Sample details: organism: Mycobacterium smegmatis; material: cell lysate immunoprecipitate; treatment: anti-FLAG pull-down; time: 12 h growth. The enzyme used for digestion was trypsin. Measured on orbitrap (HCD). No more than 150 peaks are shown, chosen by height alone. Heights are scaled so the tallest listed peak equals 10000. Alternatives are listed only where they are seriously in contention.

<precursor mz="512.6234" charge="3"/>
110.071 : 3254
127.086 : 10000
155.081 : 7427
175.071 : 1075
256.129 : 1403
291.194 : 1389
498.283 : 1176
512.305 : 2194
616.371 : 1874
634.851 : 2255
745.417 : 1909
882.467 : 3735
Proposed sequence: GPLSSVIHQ(+0.98)LTGGLR
Est. probability: 0.90
Elemental formula: C67H114N20O21
Monoisotopic mass: 1534.8467 Da
Precursor error: +1.1 ppm
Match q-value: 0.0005
Ion assignments: 127.086: a2 | 155.081: b2 | 882.467: y8 | 110.071: immonium H | 634.851: y12^2 | 745.417: y7 | 616.371: y6 | 498.283: y9^2 | 175.071: int SS